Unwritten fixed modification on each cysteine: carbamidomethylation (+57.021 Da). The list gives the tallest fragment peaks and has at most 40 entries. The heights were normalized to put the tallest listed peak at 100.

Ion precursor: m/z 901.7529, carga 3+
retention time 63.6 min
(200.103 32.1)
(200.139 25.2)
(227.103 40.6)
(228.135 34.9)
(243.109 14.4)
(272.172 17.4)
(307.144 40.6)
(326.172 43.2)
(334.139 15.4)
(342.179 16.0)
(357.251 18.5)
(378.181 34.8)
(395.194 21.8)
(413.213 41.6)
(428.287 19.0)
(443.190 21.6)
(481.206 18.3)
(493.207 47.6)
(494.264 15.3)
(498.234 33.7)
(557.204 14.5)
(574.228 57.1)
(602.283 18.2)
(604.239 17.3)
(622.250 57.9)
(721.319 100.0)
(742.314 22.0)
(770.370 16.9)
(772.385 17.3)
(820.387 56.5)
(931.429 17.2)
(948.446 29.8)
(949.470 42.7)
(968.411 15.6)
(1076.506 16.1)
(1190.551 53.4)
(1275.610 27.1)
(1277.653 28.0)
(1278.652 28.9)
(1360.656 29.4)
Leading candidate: AQENMPAPEVFEGINQQVVEDACK, confident, 99%
Molecular formula: C114H179N31O41S2
Precursor mass error: +1.9 ppm
Bond coverage: 15 of 23
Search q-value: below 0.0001
Precursor neutral mass: 2702.237 Da
Identified fragments: [(721.319, "y6+"), (622.250, "y5+"), (574.228, "b5+"), (820.387, "y7+"), (1190.551, "y10+"), (493.207, "y4+"), (326.172, "int PEV"), (413.213, "int GINQ"), (227.103, "int PE"), (307.144, "y2+"), (228.135, "int IN"), (378.181, "y3+"), (200.103, "b2+"), (948.446, "y8+"), (1360.656, "y12+"), (200.139, "int IN-CO"), (742.314, "b7+"), (395.194, "int PAPE"), (443.190, "b4+"), (602.283, "int PEVFE"), (604.239, "y5-H2O+"), (1076.506, "y9+"), (968.411, "b9+"), (334.139, "int FEG"), (494.264, "int PAPEV"), (557.204, "b5-NH3+"), (243.109, "int NQ")]

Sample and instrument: Digested with trypsin. Note that fragmentation was by HCD.